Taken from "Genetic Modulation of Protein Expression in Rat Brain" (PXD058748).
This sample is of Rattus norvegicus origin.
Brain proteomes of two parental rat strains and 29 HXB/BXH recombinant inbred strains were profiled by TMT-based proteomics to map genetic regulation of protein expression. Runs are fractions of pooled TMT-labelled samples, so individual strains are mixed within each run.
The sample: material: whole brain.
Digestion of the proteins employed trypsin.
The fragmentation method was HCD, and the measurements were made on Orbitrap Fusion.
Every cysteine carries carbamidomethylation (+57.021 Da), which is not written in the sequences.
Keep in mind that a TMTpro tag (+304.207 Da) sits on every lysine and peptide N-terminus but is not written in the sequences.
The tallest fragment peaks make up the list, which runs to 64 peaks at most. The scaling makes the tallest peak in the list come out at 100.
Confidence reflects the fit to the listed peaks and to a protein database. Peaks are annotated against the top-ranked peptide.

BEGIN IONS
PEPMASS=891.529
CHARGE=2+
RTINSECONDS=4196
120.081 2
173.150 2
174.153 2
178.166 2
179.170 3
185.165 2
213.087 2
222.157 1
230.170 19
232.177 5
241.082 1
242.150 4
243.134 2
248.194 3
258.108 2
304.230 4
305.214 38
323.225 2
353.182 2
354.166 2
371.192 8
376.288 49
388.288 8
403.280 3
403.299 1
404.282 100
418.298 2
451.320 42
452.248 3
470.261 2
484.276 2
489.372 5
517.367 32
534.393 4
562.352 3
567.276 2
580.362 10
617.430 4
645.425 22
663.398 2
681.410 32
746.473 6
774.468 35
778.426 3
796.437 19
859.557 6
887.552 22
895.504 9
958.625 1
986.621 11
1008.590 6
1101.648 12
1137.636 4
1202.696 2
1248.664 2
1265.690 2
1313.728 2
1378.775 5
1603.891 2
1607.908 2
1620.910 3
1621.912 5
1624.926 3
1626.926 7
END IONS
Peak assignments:
- b1, 404.282
- a1, 376.288
- y1, 451.320
- tag ion, 305.214
- b4, 774.468
- b2, 517.367
- y3, 681.410
- b5, 887.552
- b3, 645.425
- y4, 796.437
- b7, 1101.648
- b6, 986.621
- y2, 580.362
- y5, 895.504
- int(IQE), 371.192
- y6, 1008.590
- a4, 746.473
- a5, 859.557
- a2, 489.372
- y9, 1378.775
- int(IQ), 242.150
- a3, 617.430
- y7, 1137.636
- y2-H2O, 562.352
- y4-H2O, 778.426
- y8-NH3, 1248.664
- int(QE), 258.108
- b9-H2O, 1313.728
- y8, 1265.690
- int(QELV), 470.261
- int(EL), 243.134
- y3-H2O, 663.398
- int(IQEL), 484.276
- int(IQE-H2O), 353.182
- b8, 1202.696
- a6, 958.625
Peptide call: VIQELVDTEK (confidence 99%)
Chemical formula: C67[13C]14H138N14[15N]4O25 | Bonds covered: 9 of 9 | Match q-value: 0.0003 | Organism: Rattus norvegicus | Order taken from the database: none